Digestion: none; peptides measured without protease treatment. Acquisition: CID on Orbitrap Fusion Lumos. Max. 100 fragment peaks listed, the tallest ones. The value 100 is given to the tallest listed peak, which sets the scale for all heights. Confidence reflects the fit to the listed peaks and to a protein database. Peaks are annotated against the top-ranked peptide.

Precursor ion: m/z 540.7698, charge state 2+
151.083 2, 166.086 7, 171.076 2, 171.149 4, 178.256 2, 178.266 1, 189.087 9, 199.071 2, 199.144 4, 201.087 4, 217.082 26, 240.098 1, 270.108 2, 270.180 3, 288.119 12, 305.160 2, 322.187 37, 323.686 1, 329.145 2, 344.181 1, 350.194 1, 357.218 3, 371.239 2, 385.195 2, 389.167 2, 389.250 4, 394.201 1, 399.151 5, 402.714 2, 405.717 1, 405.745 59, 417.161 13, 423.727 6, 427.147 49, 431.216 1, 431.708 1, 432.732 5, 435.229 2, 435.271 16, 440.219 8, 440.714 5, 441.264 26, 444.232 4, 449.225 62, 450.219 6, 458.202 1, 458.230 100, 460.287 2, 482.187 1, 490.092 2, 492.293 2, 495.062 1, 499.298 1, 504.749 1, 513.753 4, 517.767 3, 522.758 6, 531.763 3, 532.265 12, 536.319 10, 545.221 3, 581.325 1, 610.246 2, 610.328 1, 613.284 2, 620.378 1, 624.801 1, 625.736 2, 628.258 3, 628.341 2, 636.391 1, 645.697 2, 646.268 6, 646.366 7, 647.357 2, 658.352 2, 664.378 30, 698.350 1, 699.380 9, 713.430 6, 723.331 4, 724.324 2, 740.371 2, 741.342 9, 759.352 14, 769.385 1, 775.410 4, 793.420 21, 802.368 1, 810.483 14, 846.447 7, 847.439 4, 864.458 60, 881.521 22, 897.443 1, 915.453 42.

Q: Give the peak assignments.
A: [(166.09, "y1"), (189.09, "a2"), (199.07, "b2-H2O"), (201.09, "internal EA"), (217.08, "b2"), (270.11, "b3-H2O"), (288.12, "b3"), (305.16, "y2-NH3"), (322.19, "y2"), (323.69, "y5-H2O(2+)"), (329.15, "internal AEQ"), (371.24, "internal TLR"), (389.17, "a4"), (399.15, "b4-H2O"), (417.16, "b4"), (423.73, "y7-H2O(2+)"), (432.73, "y7(2+)"), (435.27, "y3"), (449.23, "b8-H2O(2+)"), (458.23, "b8(2+)"), (499.30, "internal QTLR"), (531.76, "parent-H2O(2+)"), (536.32, "y4"), (545.22, "b5"), (628.26, "b6-H2O"), (646.27, "b6"), (646.37, "y5-H2O"), (647.36, "y5-NH3"), (664.38, "y5"), (741.34, "b7-H2O"), (759.35, "b7"), (775.41, "y6-H2O"), (793.42, "y6"), (846.45, "y7-H2O"), (864.46, "y7"), (897.44, "b8-H2O"), (915.45, "b8")]

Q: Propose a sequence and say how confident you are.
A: SEAEQTLRF (prob. 99%)

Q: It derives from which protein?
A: Microtubule-actin cross-linking factor 1, isoforms 6/7 (MACF1, O94854), residues 2913 to 2921.

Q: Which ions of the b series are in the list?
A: b2, b3, b4, b5, b6, b7 and b8.